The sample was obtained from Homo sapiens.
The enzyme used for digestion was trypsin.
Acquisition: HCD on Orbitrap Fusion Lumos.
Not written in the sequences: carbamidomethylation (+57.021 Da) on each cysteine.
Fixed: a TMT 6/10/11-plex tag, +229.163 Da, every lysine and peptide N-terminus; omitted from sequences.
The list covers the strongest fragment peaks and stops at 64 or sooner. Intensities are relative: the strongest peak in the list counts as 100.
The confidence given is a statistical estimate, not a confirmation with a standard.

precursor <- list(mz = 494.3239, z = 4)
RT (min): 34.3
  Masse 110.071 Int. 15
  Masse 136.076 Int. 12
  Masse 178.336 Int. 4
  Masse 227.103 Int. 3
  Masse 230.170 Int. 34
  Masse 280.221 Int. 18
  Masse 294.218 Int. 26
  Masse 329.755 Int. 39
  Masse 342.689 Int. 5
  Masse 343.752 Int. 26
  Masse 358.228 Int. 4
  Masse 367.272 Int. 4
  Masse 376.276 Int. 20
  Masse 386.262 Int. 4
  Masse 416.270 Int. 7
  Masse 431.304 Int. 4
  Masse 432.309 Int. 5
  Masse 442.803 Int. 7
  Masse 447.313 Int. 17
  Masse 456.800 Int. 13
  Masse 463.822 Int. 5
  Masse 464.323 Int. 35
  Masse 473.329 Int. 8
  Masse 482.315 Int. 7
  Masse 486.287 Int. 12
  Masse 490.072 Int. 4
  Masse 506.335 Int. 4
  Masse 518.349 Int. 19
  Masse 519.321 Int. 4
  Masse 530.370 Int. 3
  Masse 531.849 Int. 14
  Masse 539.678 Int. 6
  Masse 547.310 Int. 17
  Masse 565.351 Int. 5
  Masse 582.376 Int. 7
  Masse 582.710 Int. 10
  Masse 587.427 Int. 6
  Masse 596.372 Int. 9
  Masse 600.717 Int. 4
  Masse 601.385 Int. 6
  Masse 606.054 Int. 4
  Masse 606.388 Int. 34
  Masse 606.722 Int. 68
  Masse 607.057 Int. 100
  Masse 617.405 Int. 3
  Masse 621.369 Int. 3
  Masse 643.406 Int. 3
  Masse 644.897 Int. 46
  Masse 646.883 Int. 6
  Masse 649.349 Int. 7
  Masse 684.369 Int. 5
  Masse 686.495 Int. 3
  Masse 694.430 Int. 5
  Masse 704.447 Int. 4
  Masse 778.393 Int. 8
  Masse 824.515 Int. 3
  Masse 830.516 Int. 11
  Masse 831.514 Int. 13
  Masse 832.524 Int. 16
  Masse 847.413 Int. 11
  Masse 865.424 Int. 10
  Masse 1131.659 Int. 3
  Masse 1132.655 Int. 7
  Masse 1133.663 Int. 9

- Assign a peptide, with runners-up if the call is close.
  KVPEVTEKK
Estimated confidence: high, 99%
Lower-ranked matches: none found

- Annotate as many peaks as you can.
  230.170,intact tag
294.218,b1++
343.752,b2++
367.272,y2++
376.276,y1
456.800,b4++
482.315,y4++
490.072,precursor-NH3++++
506.335,b5++
531.849,y5++
587.427,b1
596.372,y6++
644.897,y7++
686.495,b2
694.430,y8++
Likely interfering peptide: QQYESVAAK, 3+, precursor 494.62. Ions: y2 447.313, b2 486.287, y3 518.349, b3 649.349, y5 704.447, b4 778.393, b5 865.424